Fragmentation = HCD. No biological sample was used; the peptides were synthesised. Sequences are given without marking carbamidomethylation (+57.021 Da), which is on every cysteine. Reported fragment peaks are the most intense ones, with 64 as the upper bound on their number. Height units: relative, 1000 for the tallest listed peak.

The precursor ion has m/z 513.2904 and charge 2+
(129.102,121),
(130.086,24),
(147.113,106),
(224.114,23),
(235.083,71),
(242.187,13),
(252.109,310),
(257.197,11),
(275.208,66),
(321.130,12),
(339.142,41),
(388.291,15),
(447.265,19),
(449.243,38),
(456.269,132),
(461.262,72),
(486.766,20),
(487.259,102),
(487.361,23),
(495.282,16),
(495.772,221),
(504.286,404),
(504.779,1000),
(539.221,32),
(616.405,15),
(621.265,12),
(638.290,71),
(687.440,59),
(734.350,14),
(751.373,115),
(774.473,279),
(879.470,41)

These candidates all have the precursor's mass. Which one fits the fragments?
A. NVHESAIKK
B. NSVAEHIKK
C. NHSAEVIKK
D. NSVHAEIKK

Answer: C
Matched b and y ions: 7 for A, 7 for B, 14 for C and 7 for D.

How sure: 99%
Peaks accounted for: 129.102 (y1-H2O), 130.086 (y1-NH3), 147.113 (y1), 224.114 (a2), 235.083 (b2-NH3), 242.187 (int IK), 252.109 (b2), 257.197 (y2-H2O), 275.208 (y2), 321.130 (b3-H2O), 339.142 (b3), 388.291 (y3), 447.265 (y8-H2O 2+), 456.269 (y8 2+), 487.361 (y4), 504.286 (prec-H2O 2+), 504.779 (prec-NH3 2+), 539.221 (b5), 616.405 (y5), 621.265 (b6-NH3), 638.290 (b6), 687.440 (y6), 734.350 (b7-NH3), 751.373 (b7), 774.473 (y7), 879.470 (b8)